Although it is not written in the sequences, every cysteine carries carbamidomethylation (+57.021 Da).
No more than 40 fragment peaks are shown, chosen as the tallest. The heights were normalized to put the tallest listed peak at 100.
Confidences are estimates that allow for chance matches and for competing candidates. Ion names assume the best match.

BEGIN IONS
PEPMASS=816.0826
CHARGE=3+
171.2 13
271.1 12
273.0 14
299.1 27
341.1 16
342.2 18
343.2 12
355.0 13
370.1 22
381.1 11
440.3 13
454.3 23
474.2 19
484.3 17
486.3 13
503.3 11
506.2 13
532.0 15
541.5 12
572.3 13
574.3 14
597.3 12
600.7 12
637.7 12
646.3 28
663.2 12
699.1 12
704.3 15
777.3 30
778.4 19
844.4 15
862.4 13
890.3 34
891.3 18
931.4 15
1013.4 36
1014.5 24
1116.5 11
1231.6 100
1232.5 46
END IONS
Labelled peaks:
271.1 → a3
299.1 → b3
370.1 → b4
474.2 → y4
597.3 → b6-NH3
646.3 → y6
777.3 → y7
778.4 → y7 isotope
844.4 → b8
890.3 → y8
891.3 → y8 isotope
931.4 → b9
1116.5 → b11
1231.6 → y11
1232.5 → y11 isotope
Match: NAIAIMMVSQGVPMLLMGDEIGR
Chance of being right: 0.90
Mods: none
Explained intensity: 52%
Bonds covered: 10 of 22
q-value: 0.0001
Protein: Glycogen debranching enzyme GlgX (Tery_5016, Q10UZ6)
Species: Trichodesmium erythraeum
Neutral mass: 2445.226 Da

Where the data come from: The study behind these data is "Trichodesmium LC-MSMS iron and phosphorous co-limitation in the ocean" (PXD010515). Sample from Trichodesmium erythraeum IMS101. Recorded for this sample: strain: IMS101. The digestion used trypsin. Data were collected on Orbitrap Fusion. The fragment scans are low resolution (about ±0.5 m/z).